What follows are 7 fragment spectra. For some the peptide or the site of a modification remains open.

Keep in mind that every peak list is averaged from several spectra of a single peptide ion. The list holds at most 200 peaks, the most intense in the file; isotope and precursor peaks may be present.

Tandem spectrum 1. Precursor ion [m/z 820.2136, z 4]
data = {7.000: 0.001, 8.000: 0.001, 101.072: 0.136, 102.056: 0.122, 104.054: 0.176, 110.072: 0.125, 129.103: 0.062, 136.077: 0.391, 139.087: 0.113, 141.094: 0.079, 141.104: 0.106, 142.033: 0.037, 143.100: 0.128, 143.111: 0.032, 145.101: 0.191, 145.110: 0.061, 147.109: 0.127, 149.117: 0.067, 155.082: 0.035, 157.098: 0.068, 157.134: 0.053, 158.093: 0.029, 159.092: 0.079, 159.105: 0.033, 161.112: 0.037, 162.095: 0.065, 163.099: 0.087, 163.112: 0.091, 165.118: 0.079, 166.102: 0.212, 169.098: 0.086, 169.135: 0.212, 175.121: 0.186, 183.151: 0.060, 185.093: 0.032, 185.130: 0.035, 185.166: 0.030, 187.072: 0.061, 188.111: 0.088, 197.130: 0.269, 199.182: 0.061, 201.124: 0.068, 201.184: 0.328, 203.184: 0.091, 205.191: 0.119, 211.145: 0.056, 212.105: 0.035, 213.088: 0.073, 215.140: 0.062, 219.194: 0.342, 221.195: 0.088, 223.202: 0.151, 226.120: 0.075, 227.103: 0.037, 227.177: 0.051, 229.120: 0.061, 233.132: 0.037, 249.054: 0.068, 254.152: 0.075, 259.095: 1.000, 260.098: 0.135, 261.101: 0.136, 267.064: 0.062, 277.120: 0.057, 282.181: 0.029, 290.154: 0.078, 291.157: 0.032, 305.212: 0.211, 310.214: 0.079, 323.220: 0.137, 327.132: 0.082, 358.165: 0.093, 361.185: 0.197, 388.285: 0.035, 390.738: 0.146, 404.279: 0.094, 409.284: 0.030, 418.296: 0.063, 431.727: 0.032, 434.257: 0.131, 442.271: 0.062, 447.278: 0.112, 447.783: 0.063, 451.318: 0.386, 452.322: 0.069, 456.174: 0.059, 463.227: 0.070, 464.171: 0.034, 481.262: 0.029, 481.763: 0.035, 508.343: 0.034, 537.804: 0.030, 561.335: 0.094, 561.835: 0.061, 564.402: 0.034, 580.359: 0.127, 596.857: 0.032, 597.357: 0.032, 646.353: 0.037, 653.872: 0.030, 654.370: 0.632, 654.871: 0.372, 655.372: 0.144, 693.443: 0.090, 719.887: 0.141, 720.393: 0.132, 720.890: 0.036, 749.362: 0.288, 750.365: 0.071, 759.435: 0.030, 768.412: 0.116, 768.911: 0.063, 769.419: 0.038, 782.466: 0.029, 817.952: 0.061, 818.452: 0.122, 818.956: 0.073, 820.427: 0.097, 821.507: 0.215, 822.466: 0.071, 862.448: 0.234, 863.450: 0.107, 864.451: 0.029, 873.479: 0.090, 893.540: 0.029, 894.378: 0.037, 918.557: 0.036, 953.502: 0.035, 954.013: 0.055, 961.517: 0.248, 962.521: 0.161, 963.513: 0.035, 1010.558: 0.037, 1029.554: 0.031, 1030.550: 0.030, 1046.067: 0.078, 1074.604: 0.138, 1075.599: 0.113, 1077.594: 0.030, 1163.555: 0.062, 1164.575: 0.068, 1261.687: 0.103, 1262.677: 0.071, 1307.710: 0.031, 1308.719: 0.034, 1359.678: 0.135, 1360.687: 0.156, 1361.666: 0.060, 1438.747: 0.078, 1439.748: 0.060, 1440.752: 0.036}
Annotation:
451.318  y1 +K[iTRAQ8plex]
580.359  y2 +E
693.443  y3 +L
1261.687  y8
442.271  b1 +[iTRAQ8plex]-H
390.738  b5++
893.540  b6 +L
447.278  b6++
561.335  b8++ +ID
596.857  b9++ +A
1307.710  b10 +D
654.370  b10++
719.887  b11++ +M
768.412  b12++ +P
817.952  b13++ +V
282.181  int PLA
310.214  int PVI
327.132  int PN[Deamidated]N
409.284  int PVIV
456.174  int PN[Deamidated]NE
508.343  int PLALI
102.056  imm E
104.054  imm M
110.072  imm H
305.212  cleaved tag
447.783  b6++ M+1
452.322  y1 M+1
561.835  b8++ M+1
597.357  b9++ M+1
654.871  b10++ M+1
655.372  b10++ M+2
720.393  b11++ M+1
720.890  b11++ M+2
768.911  b12++ M+1
769.419  b12++ M+2
1262.677  y8 M+1
1308.719  b10 M+1
Proposed peptide: [iTRAQ8plex]-HGPLALIDADMPVIVVAPN[Deamidated]NELLEK[iTRAQ8plex]
ID confidence: 0.55
Could also be: [iTRAQ8plex]-HGPLALIDADMPVIVVAPNN[Deamidated]ELLEK[iTRAQ8plex] (prob. 0.45)

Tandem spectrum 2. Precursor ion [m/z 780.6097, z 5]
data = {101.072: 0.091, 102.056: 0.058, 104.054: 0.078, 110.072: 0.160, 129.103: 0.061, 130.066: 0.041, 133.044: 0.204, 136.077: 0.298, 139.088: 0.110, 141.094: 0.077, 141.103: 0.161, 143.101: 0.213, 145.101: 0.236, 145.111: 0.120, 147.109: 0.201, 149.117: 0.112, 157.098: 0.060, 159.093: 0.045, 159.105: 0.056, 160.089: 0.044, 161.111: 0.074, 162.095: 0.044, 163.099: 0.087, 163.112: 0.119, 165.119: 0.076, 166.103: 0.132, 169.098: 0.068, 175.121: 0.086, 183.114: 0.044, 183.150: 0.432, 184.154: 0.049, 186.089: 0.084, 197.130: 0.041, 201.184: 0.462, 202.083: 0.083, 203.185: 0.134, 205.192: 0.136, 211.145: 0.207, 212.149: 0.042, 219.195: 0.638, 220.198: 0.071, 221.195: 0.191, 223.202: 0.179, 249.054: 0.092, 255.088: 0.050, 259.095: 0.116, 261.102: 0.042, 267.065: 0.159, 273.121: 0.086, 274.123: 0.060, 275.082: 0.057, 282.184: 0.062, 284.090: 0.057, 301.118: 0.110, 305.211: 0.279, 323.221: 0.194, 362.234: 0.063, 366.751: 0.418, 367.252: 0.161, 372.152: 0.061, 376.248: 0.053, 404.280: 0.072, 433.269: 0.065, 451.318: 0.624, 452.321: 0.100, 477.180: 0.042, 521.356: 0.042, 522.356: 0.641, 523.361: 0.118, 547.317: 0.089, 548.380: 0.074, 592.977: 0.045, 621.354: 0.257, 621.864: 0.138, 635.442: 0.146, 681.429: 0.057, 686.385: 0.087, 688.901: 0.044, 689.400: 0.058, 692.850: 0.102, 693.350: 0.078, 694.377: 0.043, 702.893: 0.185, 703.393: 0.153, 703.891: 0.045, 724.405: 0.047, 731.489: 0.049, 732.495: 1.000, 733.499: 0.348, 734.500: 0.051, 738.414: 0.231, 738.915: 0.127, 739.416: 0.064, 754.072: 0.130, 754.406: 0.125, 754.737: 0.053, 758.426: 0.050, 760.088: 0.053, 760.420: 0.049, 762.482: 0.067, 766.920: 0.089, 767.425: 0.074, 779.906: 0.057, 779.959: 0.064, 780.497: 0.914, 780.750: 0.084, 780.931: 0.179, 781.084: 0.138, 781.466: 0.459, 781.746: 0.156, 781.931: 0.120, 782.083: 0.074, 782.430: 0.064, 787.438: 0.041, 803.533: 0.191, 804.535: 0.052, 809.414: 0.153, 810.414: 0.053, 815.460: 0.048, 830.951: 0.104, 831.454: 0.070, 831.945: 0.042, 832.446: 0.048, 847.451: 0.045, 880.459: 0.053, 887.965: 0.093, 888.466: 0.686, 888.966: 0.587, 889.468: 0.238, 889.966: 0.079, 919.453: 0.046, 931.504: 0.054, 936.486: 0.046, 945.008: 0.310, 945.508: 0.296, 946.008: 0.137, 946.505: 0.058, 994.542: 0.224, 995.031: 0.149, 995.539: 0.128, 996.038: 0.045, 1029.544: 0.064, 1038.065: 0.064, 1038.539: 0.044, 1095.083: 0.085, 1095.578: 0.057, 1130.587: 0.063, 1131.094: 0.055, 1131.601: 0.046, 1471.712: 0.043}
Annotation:
451.318  y1 +K[iTRAQ8plex]
522.356  y2 +A
635.442  y3 +L
732.495  y4 +P
366.751  y4++
803.533  y5 +A
362.234  b1 +[iTRAQ8plex]-G
433.269  b2 +A
547.317  b3 +N
694.377  b4 +F
809.414  b5 +D
621.354  b6++ +K[iTRAQ8plex]
702.893  b7++ +Y
738.414  b8++ +A
766.920  b9++ +G
830.951  b10++ +Q
888.466  b11++ +D
945.008  b12++ +I
994.542  b13++ +V
1038.065  b14++ +S
1095.083  b15++ +N
1130.587  b16++ +A
936.486  b12-NH3++
1029.544  b14-NH3++
141.103  int AP-CO
169.098  int AP
183.150  int PL-CO
186.089  int AN
202.083  int SN
211.145  int PL
273.121  int SNA
274.123  int C[Carbamidomethyl]L
275.082  int NC[Carbamidomethyl]
282.184  int LAP
301.118  int GQD
372.152  int AGQD
477.180  int C[Carbamidomethyl]TTN
782.430  int DK[iTRAQ8plex]YA
101.072  imm Q
133.044  imm C(cam)
136.077  imm Y
305.211  cleaved tag
184.154  int PL-CO M+1
212.149  int PL M+1
367.252  y4++ M+1
452.321  y1 M+1
523.361  y2 M+1
621.864  b6++ M+1
703.393  b7++ M+1
703.891  b7++ M+2
733.499  y4 M+1
734.500  y4 M+2
738.915  b8++ M+1
739.416  b8++ M+2
767.425  b9++ M+1
804.535  y5 M+1
810.414  b5 M+1
831.454  b10++ M+1
831.945  b10++ M+2
832.446  b10++ M+3
888.966  b11++ M+1
889.468  b11++ M+2
889.966  b11++ M+3
945.508  b12++ M+1
946.008  b12++ M+2
946.505  b12++ M+3
995.031  b13++ M+1
995.539  b13++ M+2
996.038  b13++ M+3
1095.578  b15++ M+1
1131.094  b16++ M+1
1131.601  b16++ M+2
Proposed peptide: [iTRAQ8plex]-GANFDK[iTRAQ8plex]YAGQDIVSNASC[Carbamidomethyl]TTNC[Carbamidomethyl]LAPLAK[iTRAQ8plex]
ID confidence: 0.99
PTMs: an iTRAQ 8-plex tag on the N-terminus, an iTRAQ 8-plex tag on K6, carbamidomethylation on C18, carbamidomethylation on C22 and an iTRAQ 8-plex tag on K28; Calculated mass: 3898.0121 Da; Bonds covered: 21 of 27

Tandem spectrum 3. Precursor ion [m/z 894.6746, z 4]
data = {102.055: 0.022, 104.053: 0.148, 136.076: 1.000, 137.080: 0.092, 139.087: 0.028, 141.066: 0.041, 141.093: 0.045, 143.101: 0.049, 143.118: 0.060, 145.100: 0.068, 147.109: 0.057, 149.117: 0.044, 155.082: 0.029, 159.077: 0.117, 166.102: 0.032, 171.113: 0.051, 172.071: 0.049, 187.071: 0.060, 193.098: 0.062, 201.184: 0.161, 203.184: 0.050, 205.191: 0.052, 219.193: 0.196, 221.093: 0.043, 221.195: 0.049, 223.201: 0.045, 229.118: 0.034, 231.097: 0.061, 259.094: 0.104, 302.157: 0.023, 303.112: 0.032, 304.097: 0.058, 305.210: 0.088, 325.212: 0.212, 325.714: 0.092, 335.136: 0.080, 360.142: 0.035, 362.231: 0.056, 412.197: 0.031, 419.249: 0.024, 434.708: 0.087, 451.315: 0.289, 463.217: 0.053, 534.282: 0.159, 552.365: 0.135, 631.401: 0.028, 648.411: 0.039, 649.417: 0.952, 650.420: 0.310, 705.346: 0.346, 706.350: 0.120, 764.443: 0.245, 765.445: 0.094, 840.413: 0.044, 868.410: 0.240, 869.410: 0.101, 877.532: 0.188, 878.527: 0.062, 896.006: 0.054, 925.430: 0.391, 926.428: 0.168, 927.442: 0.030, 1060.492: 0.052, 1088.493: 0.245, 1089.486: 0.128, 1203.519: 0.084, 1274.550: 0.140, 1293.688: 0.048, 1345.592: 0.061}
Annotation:
451.315  y1 +K[iTRAQ8plex]
552.365  y2 +T
649.417  y3 +P
325.212  y3++
764.443  y4 +D
877.532  y5 +L
1293.688  y9
362.231  b1 +[iTRAQ8plex]-G
534.282  b3 +GD
705.346  b5 +GN
868.410  b6 +Y
925.430  b7 +G
1088.493  b8 +Y
1203.519  b9 +N[Deamidated]
1274.550  b10 +A
1345.592  b11 +A
631.401  y3-H2O
840.413  a6
1060.492  a8
143.118  int GI-CO
159.077  int N[Deamidated]A-CO
171.113  int GI
172.071  int GN
187.071  int N[Deamidated]A
193.098  int YG-CO
221.093  int YG
229.118  int ID
231.097  int TE
259.094  int EE
302.157  int MGI
303.112  int GNM
304.097  int DMG
335.136  int GNY
360.142  int TEE
102.055  imm E
104.053  imm M
136.076  imm Y
305.210  cleaved tag
137.080  imm Y M+1
325.714  y3++ M+1
650.420  y3 M+1
706.350  b5 M+1
765.445  y4 M+1
869.410  b6 M+1
878.527  y5 M+1
926.428  b7 M+1
927.442  b7 M+2
1089.486  b8 M+1
Proposed peptide: [iTRAQ8plex]-GGDGNYGYN[Deamidated]AATEEYGNMIDMGILDPTK[iTRAQ8plex]
ID confidence: 0.99
PTMs: an iTRAQ 8-plex tag on the N-terminus, deamidation on N9 and an iTRAQ 8-plex tag on K28; Calculated mass: 3574.6693 Da; Bonds covered: 15 of 27

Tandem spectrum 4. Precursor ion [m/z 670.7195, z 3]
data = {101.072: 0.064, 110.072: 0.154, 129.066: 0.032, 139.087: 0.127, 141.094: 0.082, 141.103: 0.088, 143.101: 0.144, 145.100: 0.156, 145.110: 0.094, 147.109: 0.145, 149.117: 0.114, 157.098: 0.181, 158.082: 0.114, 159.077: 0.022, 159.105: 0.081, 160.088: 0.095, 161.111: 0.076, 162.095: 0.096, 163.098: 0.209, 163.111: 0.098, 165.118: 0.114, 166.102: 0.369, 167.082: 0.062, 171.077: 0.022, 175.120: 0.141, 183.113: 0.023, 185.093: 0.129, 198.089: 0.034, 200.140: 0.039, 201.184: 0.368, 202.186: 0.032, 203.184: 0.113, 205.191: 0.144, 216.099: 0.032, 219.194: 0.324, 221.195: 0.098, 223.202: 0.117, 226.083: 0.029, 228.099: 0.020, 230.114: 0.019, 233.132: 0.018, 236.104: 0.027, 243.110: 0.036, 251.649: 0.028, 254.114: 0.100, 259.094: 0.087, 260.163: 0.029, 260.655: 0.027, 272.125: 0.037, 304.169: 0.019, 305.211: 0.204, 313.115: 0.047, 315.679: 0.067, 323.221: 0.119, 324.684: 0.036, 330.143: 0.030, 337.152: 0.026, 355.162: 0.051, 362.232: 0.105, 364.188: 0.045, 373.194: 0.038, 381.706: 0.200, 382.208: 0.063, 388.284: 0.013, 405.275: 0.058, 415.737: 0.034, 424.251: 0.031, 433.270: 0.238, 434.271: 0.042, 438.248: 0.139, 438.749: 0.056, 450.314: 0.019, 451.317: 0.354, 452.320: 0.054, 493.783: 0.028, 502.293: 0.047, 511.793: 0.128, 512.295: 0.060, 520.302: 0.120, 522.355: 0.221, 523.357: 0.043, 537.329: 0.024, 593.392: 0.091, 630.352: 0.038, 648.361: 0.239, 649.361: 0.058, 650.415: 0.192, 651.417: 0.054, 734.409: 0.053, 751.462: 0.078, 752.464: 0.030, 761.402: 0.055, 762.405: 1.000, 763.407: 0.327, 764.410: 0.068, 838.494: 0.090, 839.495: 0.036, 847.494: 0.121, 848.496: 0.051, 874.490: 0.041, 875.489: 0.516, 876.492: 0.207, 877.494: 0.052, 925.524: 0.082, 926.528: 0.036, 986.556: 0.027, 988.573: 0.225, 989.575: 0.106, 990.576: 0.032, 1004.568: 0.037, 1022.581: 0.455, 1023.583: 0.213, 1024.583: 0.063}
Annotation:
451.317  y1 +K[iTRAQ8plex]
522.355  y2 +A
593.392  y3 +A
650.415  y4 +G
751.462  y5 +T
838.494  y6 +S
925.524  y7 +S
1022.581  y8 +P
511.793  y8++
362.232  b1 +[iTRAQ8plex]-G
433.270  b2 +A
520.302  b3 +S
648.361  b4 +Q
762.405  b5 +N
875.489  b6 +I
988.573  b7 +I
1004.568  y8-H2O
502.293  b3-H2O
630.352  b4-H2O
405.275  a2
734.409  a5
847.494  a6
129.066  int GA
157.098  int PS-CO
159.077  int AS
167.082  int PS-H2O
185.093  int PS
198.089  int SQ-H2O
216.099  int SQ
230.114  int TGA
243.110  int QN
254.114  int PSS-H2O
272.125  int PSS
330.143  int SQN
101.072  imm Q
305.211  cleaved tag
434.271  b2 M+1
452.320  y1 M+1
512.295  y8++ M+1
523.357  y2 M+1
649.361  b4 M+1
651.417  y4 M+1
752.464  y5 M+1
763.407  b5 M+1
764.410  b5 M+2
839.495  y6 M+1
848.496  a6 M+1
876.492  b6 M+1
877.494  b6 M+2
926.528  y7 M+1
989.575  b7 M+1
990.576  b7 M+2
1023.583  y8 M+1
1024.583  y8 M+2
Proposed peptide: [iTRAQ8plex]-GASQNIIPSSTGAAK[iTRAQ8plex]
ID confidence: 0.99
PTMs: an iTRAQ 8-plex tag on the N-terminus and an iTRAQ 8-plex tag on K15; Calculated mass: 2009.1367 Da; Bonds covered: 14 of 14

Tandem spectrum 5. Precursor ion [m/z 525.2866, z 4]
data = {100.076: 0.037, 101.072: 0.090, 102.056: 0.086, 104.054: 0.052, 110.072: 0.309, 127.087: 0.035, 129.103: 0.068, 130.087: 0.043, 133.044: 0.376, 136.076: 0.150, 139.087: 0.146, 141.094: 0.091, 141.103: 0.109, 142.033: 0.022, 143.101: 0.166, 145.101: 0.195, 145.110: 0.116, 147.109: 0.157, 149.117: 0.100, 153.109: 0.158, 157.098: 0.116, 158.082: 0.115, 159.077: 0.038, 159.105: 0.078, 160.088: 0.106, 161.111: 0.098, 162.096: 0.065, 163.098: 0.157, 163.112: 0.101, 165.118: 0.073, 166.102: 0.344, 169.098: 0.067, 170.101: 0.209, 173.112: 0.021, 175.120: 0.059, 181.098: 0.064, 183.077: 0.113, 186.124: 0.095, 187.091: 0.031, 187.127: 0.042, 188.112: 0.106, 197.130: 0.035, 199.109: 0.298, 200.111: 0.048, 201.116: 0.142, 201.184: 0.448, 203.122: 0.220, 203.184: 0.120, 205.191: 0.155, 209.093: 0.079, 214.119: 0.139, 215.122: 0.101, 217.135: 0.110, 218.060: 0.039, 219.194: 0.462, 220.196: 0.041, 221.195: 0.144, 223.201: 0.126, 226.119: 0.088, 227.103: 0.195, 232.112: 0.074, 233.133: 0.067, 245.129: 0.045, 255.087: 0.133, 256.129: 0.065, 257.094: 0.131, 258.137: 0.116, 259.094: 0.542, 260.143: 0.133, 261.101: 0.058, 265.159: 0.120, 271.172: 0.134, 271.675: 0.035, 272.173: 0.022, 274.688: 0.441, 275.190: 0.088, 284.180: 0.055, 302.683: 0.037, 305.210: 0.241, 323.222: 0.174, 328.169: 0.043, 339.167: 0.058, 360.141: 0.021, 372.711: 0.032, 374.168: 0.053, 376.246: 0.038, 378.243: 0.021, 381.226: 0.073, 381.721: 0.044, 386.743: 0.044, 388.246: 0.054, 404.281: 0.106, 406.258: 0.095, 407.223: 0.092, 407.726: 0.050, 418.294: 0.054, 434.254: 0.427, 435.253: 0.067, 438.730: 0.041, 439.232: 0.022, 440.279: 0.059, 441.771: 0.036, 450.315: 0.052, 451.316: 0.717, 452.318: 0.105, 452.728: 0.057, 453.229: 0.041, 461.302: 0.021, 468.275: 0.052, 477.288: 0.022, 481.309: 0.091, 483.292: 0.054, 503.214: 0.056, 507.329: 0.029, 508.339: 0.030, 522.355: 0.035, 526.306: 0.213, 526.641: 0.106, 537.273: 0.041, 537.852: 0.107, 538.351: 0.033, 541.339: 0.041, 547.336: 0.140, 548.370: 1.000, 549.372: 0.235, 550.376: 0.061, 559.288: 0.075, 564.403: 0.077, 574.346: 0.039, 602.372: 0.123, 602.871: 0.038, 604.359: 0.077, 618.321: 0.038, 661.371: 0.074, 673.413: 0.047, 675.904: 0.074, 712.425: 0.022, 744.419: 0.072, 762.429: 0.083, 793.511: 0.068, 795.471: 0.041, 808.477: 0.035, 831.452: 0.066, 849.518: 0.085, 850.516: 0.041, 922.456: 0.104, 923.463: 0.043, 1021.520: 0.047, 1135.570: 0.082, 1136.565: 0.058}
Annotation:
451.316  y1 +K[iTRAQ8plex]
548.370  y2 +P
274.688  y2++
434.254  b1 +[iTRAQ8plex]-E
547.336  b2 +L
604.359  b3 +G
762.429  b5 +GT
922.456  b6 +C[Carbamidomethyl]
1021.520  b7 +V
1135.570  b8 +N
744.419  b5-H2O
406.258  a1
102.056  imm E
133.044  imm C(cam)
305.210  cleaved tag
275.190  y2++ M+1
435.253  b1 M+1
452.318  y1 M+1
549.372  y2 M+1
550.376  y2 M+2
923.463  b6 M+1
1136.565  b8 M+1
Proposed peptide: [iTRAQ8plex]-ELGGTC[Carbamidomethyl]VNVGC[Carbamidomethyl]VPK[iTRAQ8plex]
ID confidence: 0.99
PTMs: an iTRAQ 8-plex tag on the N-terminus, carbamidomethylation on C6, carbamidomethylation on C11 and an iTRAQ 8-plex tag on K14; Calculated mass: 2097.1172 Da; Bonds covered: 9 of 13

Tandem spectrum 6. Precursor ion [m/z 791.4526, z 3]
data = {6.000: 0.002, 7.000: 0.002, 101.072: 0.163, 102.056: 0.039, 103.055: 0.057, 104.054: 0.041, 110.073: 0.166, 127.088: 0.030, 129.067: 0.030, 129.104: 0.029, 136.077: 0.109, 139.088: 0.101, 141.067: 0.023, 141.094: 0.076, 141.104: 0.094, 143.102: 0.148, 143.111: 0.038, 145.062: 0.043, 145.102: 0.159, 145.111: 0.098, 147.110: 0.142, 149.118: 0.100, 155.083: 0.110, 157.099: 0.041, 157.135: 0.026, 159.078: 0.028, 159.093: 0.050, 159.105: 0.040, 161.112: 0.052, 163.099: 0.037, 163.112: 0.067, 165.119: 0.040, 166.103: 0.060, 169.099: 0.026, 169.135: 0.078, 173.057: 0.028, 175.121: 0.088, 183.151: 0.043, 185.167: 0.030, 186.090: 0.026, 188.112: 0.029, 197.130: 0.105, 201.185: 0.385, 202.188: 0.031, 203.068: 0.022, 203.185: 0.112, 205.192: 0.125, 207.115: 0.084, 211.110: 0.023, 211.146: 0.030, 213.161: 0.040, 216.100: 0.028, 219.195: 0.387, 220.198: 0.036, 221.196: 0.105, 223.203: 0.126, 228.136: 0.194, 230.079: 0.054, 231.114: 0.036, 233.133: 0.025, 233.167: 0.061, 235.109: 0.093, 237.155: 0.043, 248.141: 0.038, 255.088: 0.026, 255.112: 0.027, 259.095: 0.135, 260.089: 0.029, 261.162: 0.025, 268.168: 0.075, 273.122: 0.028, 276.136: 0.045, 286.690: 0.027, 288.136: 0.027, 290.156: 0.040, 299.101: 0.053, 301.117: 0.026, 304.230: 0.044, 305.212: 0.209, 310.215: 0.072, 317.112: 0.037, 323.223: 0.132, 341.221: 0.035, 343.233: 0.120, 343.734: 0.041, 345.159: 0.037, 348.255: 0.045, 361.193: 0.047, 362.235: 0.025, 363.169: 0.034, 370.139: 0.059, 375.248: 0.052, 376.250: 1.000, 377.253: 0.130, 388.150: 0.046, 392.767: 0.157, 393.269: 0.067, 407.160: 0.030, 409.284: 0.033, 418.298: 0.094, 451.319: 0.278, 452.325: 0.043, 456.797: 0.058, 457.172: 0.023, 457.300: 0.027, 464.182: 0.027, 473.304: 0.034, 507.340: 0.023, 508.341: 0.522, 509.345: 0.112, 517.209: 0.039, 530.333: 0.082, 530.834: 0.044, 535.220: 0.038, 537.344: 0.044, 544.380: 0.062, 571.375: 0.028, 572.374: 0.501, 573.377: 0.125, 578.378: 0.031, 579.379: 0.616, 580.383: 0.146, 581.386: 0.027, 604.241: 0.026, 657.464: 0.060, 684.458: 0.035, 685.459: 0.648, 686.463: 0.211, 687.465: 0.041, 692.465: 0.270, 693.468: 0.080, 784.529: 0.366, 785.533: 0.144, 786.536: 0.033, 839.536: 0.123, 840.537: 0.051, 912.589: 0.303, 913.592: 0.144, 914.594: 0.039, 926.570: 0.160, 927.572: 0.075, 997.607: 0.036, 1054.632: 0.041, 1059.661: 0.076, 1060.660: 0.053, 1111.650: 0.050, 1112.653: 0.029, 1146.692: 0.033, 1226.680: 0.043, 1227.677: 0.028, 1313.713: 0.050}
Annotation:
451.319  y1 +K[iTRAQ8plex]
508.341  y2 +G
579.379  y3 +A
692.465  y4 +I
839.536  y5 +F
926.570  y6 +S
997.607  y7 +A
1054.632  y8 +G
1111.650  y9 +G
1226.680  y10 +N[Deamidated]
1313.713  y11 +S
376.250  b1 +[iTRAQ8plex]-A
473.304  b2 +P
572.374  b3 +V
685.459  b4 +I
784.529  b5 +V
912.589  b6 +Q
1059.661  b7 +F
1146.692  b8 +S
348.255  a1
544.380  a3
657.464  a4
129.067  int GA
141.067  int AS-H2O
145.062  int N[Deamidated]G-CO
159.078  int AS
169.135  int PV-CO
173.057  int N[Deamidated]G
185.167  int VI-CO
186.090  int GGA
197.130  int PV
203.068  int SN[Deamidated]
207.115  int FS-CO
213.161  int VI
216.100  int GAS
228.136  int VQ
230.079  int N[Deamidated]GG
233.167  int FI-CO
235.109  int FS
248.141  int QF-CO
260.089  int SN[Deamidated]G
261.162  int FI
273.122  int GGAS
276.136  int QF
301.117  int N[Deamidated]GGA
310.215  int PVI
317.112  int SN[Deamidated]GG
341.221  int IVQ
345.159  int QFS-H2O
363.169  int QFS
407.160  int FSN[Deamidated]G
409.284  int PVIV
537.344  int PVIVQ
101.072  imm Q
305.212  cleaved tag
377.253  b1 M+1
452.325  y1 M+1
509.345  y2 M+1
573.377  b3 M+1
580.383  y3 M+1
581.386  y3 M+2
686.463  b4 M+1
687.465  b4 M+2
693.468  y4 M+1
785.533  b5 M+1
786.536  b5 M+2
840.537  y5 M+1
913.592  b6 M+1
914.594  b6 M+2
927.572  y6 M+1
1060.660  b7 M+1
1112.653  y9 M+1
1227.677  y10 M+1
Proposed peptide: [iTRAQ8plex]-APVIVQFSN[Deamidated]GGASFIAGK[iTRAQ8plex]
ID confidence: 0.99
PTMs: an iTRAQ 8-plex tag on the N-terminus, deamidation on N9 and an iTRAQ 8-plex tag on K18; Calculated mass: 2371.3361 Da; Bonds covered: 17 of 17

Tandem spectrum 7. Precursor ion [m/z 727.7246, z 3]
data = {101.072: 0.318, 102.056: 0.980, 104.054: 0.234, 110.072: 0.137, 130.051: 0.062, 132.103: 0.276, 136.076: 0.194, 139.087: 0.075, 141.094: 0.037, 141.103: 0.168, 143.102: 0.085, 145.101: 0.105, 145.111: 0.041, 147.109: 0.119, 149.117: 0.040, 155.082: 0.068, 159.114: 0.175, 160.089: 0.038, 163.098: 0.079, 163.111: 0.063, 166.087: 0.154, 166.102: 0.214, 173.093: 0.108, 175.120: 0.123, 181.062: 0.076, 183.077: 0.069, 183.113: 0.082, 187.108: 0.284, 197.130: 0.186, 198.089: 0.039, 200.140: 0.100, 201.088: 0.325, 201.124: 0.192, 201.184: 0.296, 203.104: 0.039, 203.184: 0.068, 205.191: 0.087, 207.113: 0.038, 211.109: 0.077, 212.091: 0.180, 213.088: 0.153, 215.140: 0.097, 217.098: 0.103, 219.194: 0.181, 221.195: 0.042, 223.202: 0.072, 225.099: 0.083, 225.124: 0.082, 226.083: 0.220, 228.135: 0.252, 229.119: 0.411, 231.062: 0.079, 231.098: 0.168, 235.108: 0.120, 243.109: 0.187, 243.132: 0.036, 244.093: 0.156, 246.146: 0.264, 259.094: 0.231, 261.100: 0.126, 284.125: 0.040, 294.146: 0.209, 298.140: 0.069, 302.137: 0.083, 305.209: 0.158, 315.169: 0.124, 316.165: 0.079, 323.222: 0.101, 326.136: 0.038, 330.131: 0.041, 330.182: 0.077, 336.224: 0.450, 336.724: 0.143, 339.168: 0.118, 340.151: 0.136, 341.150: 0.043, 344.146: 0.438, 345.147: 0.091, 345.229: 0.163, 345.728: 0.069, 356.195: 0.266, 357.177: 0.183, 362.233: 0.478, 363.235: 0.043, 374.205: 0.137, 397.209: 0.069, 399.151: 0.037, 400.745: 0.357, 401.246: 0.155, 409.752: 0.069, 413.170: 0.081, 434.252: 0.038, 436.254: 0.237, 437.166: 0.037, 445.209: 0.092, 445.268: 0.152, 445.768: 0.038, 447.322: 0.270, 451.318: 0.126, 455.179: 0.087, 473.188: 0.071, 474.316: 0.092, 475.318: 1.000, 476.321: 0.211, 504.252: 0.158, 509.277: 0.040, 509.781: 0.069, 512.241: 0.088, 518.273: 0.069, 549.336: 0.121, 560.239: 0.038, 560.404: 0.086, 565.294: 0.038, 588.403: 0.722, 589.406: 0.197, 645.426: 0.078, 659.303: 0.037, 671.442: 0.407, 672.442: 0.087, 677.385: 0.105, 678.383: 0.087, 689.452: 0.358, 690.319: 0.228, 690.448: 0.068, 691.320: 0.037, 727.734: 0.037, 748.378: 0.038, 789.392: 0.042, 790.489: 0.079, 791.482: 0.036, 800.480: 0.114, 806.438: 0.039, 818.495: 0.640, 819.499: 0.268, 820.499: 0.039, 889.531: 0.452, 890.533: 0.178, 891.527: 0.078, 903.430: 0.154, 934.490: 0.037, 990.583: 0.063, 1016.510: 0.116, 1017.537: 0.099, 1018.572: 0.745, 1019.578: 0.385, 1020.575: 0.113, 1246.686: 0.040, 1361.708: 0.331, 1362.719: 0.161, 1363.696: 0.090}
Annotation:
132.103  y1 +L
246.146  y2 +N
374.205  y3 +Q
1363.696  y12
362.233  b1 +[iTRAQ8plex]-G
475.318  b2 +L
588.403  b3 +L
689.452  b4 +T
818.495  b5 +E
889.531  b6 +A
1018.572  b7 +E
1246.686  b9 +LD
1361.708  b10 +D
228.135  y2-H2O
229.119  y2-NH3
356.195  y3-H2O
357.177  y3-NH3
671.442  b4-H2O
800.480  b5-H2O
447.322  a2
560.404  a3
790.489  a5
990.583  a7
727.734  prec+++
284.125  int TEA-H2O
302.137  int TEA
315.169  int SVQ
330.131  int EAE
344.146  int LDD
473.188  int ELDD
101.072  imm Q
102.056  imm E
305.209  cleaved tag
345.147  int LDD M+1
363.235  b1 M+1
476.321  b2 M+1
589.406  b3 M+1
672.442  b4-H2O M+1
690.448  b4 M+1
791.482  a5 M+1
819.499  b5 M+1
820.499  b5 M+2
890.533  b6 M+1
891.527  b6 M+2
1019.578  b7 M+1
1020.575  b7 M+2
1362.719  b10 M+1
Proposed peptide: [iTRAQ8plex]-GLLTEAELDDIFSVQNL
ID confidence: 0.99
PTMs: an iTRAQ 8-plex tag on the N-terminus; Calculated mass: 2180.1519 Da; Bonds covered: 12 of 16

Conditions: The sample was sourced from Escherichia coli. These are HCD spectra.